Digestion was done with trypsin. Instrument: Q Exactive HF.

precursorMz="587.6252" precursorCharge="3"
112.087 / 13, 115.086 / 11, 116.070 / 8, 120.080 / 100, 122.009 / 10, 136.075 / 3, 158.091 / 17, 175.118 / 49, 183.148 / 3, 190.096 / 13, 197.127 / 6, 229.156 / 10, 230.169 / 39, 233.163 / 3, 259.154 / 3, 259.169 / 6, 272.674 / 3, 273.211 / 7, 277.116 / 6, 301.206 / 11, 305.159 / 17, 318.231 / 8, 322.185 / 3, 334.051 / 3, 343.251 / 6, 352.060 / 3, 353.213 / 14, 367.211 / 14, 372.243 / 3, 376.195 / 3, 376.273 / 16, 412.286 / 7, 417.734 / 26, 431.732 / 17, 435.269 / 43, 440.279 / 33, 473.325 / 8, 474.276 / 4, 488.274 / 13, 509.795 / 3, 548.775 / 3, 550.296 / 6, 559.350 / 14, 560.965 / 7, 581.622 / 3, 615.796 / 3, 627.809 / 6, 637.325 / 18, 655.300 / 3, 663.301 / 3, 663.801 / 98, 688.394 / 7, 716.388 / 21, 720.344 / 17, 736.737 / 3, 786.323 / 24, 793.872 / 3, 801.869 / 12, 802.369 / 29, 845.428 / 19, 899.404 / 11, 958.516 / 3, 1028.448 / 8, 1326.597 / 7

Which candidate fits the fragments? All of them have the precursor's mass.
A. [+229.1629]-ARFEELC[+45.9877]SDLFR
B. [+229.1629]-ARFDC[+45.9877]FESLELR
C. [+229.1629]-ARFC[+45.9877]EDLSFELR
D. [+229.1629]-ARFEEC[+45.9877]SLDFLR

Select A ([+229.1629]-ARFEELC[+45.9877]SDLFR).

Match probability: 99%
Fragment ions: imm(F) = 120.08, b9++ = 663.80, y1 = 175.12, y3 = 435.27, intact tag = 230.17, b2-NH3 = 440.28, y6 = 786.32, b4-NH3 = 716.39, b5-NH3 = 845.43, y5 = 637.33, b5++ = 431.73, b10++ = 720.34, y1-NH3 = 158.09, y2-NH3 = 305.16, b4++ = 367.21, b6++ = 488.27, imm(R-NH3) = 112.09, y7 = 899.40, b1 = 301.21, b2++ = 229.16, y8 = 1028.45, a1 = 273.21, b9 = 1326.60, internal-FE = 277.12, y4 = 550.30, precursor-H2O+++ = 581.62, y2 = 322.19, b11++ = 793.87, internal-C[+45.9877]SD = 352.06, internal-C[+45.9877]SD-H2O = 334.05, b6-NH3 = 958.52